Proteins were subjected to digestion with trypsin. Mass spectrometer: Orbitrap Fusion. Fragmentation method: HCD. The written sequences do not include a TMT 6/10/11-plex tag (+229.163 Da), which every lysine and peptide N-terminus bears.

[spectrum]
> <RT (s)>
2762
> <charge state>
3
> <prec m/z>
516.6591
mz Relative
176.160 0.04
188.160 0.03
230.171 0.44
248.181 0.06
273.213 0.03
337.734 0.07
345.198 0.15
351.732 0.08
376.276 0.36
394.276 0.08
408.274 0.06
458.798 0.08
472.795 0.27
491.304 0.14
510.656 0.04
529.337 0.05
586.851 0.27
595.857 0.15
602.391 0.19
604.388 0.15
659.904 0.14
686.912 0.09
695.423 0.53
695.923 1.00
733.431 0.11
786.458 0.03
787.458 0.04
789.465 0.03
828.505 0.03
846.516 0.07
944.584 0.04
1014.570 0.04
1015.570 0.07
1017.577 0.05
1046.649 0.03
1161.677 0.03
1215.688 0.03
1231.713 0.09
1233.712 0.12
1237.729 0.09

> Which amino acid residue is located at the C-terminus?
K, that is, lysine.

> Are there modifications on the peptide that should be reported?
Modifications to report: none.

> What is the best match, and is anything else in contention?
DKLEIDK
Posterior probability: 0.99
Not ruled out: none

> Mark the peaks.
376.276 y1
491.304 y2
604.388 y3
733.431 y4
846.516 y5
602.391 y6^2
345.198 b1
351.732 b2^2
408.274 b3^2
944.584 b4
472.795 b4^2
529.337 b5^2
586.851 b6^2
828.505 y5-H2O
510.656 p-H2O^3
230.171 intact tag

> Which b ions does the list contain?
b1, b2, b3, b4, b5 and b6.

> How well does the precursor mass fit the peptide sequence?
The error is +1.0 ppm, given a calculated m/z of 516.6586.